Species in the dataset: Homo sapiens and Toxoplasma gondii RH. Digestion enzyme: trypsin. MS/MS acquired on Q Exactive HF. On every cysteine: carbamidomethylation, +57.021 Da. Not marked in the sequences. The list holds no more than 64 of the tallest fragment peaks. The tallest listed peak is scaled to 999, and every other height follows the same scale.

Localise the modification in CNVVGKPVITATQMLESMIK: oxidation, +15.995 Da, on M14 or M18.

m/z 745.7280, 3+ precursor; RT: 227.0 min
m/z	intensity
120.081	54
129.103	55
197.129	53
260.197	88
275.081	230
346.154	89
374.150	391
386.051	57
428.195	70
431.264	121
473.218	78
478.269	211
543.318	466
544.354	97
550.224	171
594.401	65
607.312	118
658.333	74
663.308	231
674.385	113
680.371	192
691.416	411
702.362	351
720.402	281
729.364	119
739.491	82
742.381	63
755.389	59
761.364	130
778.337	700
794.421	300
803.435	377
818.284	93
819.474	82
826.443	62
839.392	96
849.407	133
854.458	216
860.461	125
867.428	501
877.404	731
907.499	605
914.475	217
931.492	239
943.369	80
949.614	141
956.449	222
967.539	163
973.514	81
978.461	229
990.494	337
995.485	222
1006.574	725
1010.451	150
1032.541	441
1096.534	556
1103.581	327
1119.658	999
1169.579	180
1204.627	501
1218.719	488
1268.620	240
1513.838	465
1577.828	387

Ion(s) y(4) at 478.269, y(5) at 607.312 and y(6) at 720.402: match for M14, no match for M18. The modification is located at M14, i.e. CNVVGKPVITATQM[Oxidation]LESMIK.

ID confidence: confident, 99%
Matched peaks: {"129.103": "y(1)-H2O", "260.197": "y(2)", "275.081": "b(2)", "346.154": "a(3)", "374.150": "b(3)", "473.218": "b(4)", "478.269": "y(4)", "607.312": "y(5)", "658.333": "b(6)", "720.402": "y(6)", "755.389": "b(7)", "803.435": "y(7)-CH4SO", "854.458": "b(8)", "867.428": "y(7)", "931.492": "y(8)-CH4SO", "967.539": "b(9)", "978.461": "y(8)-NH3", "995.485": "y(8)", "1032.541": "y(9)-CH4SO", "1096.534": "y(9)", "1103.581": "y(10)-CH4SO", "1204.627": "y(11)-CH4SO", "1268.620": "y(11)", "1513.838": "y(14)-CH4SO", "1577.828": "y(14)"}